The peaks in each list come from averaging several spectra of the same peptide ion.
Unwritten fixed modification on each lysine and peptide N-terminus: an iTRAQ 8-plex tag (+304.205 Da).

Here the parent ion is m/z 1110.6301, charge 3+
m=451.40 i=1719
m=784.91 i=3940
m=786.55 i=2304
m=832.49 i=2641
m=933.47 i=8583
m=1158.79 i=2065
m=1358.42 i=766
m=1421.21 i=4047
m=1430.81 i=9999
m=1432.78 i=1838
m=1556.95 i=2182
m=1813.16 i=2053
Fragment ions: y1 +K 451.40, y4 +PHF 832.49, y9 1430.81, y22++ 1421.21, b5 786.55, b6 +F 933.47, b8 +PQ 1158.79, b14 1813.16, b12-H2O++ 784.91
Match: ALPSIFPQIESVLLSPQEPFPHFK
Confidence in the match: 90%
Calculated mass: 3328.8685 Da; Matched intensity: 89%; Protein: Lipoxygenase 2, chloroplastic (LOX2, P38418); Residues: 319-342

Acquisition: The sample was obtained from Arabidopsis thaliana. The technique used to fragment the peptides was CID. The fragment scans are low resolution (about ±0.5 m/z).